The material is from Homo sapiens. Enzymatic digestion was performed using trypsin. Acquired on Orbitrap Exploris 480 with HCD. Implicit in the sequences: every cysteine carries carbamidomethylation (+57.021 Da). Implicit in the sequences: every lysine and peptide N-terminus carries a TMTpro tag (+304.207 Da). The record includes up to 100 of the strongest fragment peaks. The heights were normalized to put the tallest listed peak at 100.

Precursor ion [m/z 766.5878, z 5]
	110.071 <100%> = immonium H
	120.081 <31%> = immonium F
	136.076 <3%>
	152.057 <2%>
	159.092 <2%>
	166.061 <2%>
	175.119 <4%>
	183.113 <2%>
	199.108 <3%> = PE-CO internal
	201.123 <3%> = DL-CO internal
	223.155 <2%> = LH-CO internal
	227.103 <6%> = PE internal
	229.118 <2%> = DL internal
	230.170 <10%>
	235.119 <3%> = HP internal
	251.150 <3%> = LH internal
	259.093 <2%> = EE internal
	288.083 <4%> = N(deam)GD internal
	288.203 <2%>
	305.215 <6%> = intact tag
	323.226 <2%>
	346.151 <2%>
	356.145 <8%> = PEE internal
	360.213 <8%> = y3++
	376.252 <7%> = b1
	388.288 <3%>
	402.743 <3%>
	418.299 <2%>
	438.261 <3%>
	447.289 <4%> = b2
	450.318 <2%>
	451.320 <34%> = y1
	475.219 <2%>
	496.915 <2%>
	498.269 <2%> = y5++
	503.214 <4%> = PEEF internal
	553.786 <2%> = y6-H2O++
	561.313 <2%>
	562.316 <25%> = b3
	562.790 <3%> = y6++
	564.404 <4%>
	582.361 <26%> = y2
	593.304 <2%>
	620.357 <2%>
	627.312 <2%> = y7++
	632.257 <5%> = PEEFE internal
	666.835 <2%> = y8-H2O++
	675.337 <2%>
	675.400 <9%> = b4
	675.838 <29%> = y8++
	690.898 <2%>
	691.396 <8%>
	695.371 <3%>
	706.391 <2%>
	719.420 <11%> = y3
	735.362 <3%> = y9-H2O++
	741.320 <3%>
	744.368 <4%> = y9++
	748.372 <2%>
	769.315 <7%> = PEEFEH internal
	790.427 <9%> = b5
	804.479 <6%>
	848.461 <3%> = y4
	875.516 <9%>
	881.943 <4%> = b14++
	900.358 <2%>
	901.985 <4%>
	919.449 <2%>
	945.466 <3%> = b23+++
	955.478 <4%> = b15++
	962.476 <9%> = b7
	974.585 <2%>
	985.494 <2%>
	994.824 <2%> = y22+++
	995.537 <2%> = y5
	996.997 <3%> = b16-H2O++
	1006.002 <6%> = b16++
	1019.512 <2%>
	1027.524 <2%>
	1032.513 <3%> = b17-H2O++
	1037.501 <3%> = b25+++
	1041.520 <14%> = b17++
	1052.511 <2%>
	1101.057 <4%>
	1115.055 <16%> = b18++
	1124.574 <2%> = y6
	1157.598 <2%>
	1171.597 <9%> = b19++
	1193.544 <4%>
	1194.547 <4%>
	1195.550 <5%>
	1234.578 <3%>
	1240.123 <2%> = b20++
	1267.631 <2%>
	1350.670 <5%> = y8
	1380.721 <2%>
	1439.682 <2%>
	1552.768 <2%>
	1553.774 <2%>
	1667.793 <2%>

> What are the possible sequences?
{"AADLN(deam)GDLTATREEFTAFLHPEEFEHMK": "99%"}

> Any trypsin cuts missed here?
Yes, 1; the enzyme did not cut after R12.